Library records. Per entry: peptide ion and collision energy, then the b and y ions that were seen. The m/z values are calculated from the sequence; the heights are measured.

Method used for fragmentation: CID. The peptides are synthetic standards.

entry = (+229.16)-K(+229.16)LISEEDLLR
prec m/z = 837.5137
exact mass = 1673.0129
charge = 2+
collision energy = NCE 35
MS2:
picco 288.203 int. 2 = y2
picco 401.287 int. 55 = y3
picco 515.339 int. 6 = b5(2+)
picco 516.314 int. 22 = y4
picco 579.860 int. 5 = b6(2+)
picco 587.428 int. 30 = b1
picco 637.374 int. 100 = b7(2+)
picco 645.357 int. 26 = y5
picco 693.916 int. 46 = b8(2+)
picco 700.512 int. 18 = b2
picco 750.458 int. 40 = b9(2+)
picco 774.399 int. 7 = y6
picco 813.596 int. 22 = b3
picco 861.431 int. 18 = y7
picco 900.628 int. 7 = b4
picco 974.515 int. 16 = y8
picco 1029.671 int. 25 = b5
picco 1087.599 int. 26 = y9
picco 1158.714 int. 24 = b6
picco 1273.740 int. 93 = b7
picco 1386.824 int. 14 = b8
picco 1499.909 int. 23 = b9

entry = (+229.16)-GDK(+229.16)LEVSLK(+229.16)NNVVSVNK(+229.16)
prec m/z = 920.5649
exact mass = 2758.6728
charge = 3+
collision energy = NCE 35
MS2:
picco 287.192 int. 5 = b1
picco 376.276 int. 39 = y1
picco 388.247 int. 2 = y5(2+)
picco 402.219 int. 8 = b2
picco 436.784 int. 3 = b4(2+)
picco 490.319 int. 25 = y2
picco 494.803 int. 2 = y7(2+)
picco 501.305 int. 12 = b5(2+)
picco 550.839 int. 5 = b6(2+)
picco 551.825 int. 2 = y8(2+)
picco 589.387 int. 9 = y3
picco 594.355 int. 6 = b7(2+)
picco 650.897 int. 8 = b8(2+)
picco 676.419 int. 45 = y4
picco 730.453 int. 19 = y9(2+)
picco 759.477 int. 7 = b3
picco 775.488 int. 42 = y5
picco 786.995 int. 100 = y10(2+)
picco 829.526 int. 34 = b9(2+)
picco 830.512 int. 44 = y11(2+)
picco 872.561 int. 26 = b4
picco 874.556 int. 56 = y6
picco 880.046 int. 25 = y12(2+)
picco 886.548 int. 49 = b10(2+)
picco 943.569 int. 82 = b11(2+)
picco 944.567 int. 23 = y13(2+)
picco 988.599 int. 24 = y7
picco 993.104 int. 68 = b12(2+)
picco 1001.109 int. 6 = y14(2+)
picco 1001.603 int. 39 = b5
picco 1042.638 int. 57 = b13(2+)
picco 1100.672 int. 26 = b6
picco 1102.642 int. 22 = y8
picco 1135.688 int. 11 = b15(2+)
picco 1179.738 int. 38 = y15(2+)
picco 1187.704 int. 10 = b7
picco 1192.709 int. 16 = b16(2+)
picco 1237.251 int. 9 = y16(2+)
picco 1300.788 int. 47 = b8
picco 1459.900 int. 1 = y9
picco 1658.046 int. 3 = b9
picco 1660.016 int. 1 = y11
picco 1759.084 int. 1 = y12
picco 1886.131 int. 1 = b11

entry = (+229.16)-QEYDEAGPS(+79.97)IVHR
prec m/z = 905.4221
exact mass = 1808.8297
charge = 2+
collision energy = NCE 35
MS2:
picco 312.178 int. 4 = y2
picco 358.229 int. 9 = b1
picco 411.246 int. 17 = y3
picco 458.724 int. 3 = y8(2+)
picco 487.271 int. 15 = b2
picco 523.245 int. 4 = y9(2+)
picco 524.330 int. 12 = y4
picco 650.335 int. 9 = b3
picco 662.290 int. 3 = y11(2+)
picco 691.329 int. 7 = y5
picco 765.362 int. 100 = b4
picco 788.381 int. 8 = y6
picco 818.366 int. 33 = b12(2+)
picco 845.403 int. 17 = y7
picco 894.404 int. 11 = b5
picco 916.440 int. 4 = y8
picco 965.441 int. 26 = b6
picco 1022.463 int. 21 = b7
picco 1045.483 int. 15 = y9
picco 1119.516 int. 2 = b8
picco 1160.510 int. 3 = y10
picco 1286.514 int. 2 = b9
picco 1323.573 int. 4 = y11
picco 1452.615 int. 3 = y12
picco 1498.666 int. 5 = b11
picco 1635.725 int. 9 = b12

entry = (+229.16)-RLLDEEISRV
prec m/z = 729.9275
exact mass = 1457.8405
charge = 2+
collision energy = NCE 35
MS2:
picco 361.219 int. 2 = y3
picco 386.271 int. 14 = b1
picco 428.758 int. 2 = b5(2+)
picco 474.303 int. 24 = y4
picco 480.753 int. 1 = y8(2+)
picco 493.279 int. 43 = b6(2+)
picco 499.355 int. 6 = b2
picco 537.295 int. 2 = y9(2+)
picco 549.821 int. 5 = b7(2+)
picco 593.337 int. 15 = b8(2+)
picco 603.346 int. 23 = y5
picco 612.439 int. 29 = b3
picco 671.388 int. 100 = b9(2+)
picco 732.389 int. 2 = y6
picco 847.416 int. 6 = y7
picco 856.509 int. 12 = b5
picco 960.500 int. 4 = y8
picco 985.552 int. 22 = b6
picco 1073.584 int. 16 = y9
picco 1098.636 int. 4 = b7
picco 1185.668 int. 3 = b8